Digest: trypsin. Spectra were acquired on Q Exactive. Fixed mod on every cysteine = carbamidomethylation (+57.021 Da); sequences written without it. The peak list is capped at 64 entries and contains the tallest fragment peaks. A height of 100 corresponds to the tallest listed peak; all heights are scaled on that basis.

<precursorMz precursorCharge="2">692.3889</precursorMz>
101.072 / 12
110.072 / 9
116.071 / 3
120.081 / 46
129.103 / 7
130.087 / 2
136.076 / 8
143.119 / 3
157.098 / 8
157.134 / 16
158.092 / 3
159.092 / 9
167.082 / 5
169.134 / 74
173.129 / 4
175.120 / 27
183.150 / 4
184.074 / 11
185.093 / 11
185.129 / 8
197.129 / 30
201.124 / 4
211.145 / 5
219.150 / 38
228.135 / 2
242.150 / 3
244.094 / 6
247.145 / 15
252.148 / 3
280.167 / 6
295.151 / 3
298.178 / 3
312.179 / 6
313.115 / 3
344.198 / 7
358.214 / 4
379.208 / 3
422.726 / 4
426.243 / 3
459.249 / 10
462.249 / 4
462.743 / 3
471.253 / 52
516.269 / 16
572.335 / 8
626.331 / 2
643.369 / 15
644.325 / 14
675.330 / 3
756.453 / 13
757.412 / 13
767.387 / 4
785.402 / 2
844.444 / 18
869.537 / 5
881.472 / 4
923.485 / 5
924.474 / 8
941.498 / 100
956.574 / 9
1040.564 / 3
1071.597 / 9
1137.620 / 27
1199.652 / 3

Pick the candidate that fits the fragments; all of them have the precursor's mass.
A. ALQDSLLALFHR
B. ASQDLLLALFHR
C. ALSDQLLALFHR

Candidate A: ALQDSLLALFHR.

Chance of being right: 99%
Assigned peaks: 101.072 -> imm. Q | 110.072 -> imm. H | 120.081 -> imm. F | 157.134 -> a2 | 158.092 -> y1-NH3 | 175.120 -> y1 | 185.129 -> b2 | 295.151 -> y2-NH3 | 312.179 -> y2 | 459.249 -> y3 | 572.335 -> y4 | 643.369 -> y5 | 756.453 -> y6 | 869.537 -> y7 | 956.574 -> y8 | 1071.597 -> y9 | 1199.652 -> y10